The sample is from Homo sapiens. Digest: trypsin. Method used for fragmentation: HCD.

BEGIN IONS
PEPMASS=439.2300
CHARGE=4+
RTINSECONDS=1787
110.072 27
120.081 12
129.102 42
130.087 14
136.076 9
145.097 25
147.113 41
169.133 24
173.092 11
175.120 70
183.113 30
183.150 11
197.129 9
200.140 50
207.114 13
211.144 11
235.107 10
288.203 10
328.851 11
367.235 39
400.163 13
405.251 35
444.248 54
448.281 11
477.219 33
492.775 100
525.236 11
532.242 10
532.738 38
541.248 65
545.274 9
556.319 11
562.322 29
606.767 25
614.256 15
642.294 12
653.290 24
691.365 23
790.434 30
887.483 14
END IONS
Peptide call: GATGPSQ(deam)AVPPVEHHLR (90%)
Modifications: deamidation on Q7
Chemical formula: C76H120N24O24
Theoretical neutral mass: 1752.8907 Da
Species: Homo sapiens
Peak identities:
y1 175.120
y2 288.203
y4 562.322
y5 691.365
y6 790.434
y7 887.483
y7(2+) 444.248
y8(2+) 492.775
y8(3+) 328.851
b8-H2O 653.290
immonium H 110.072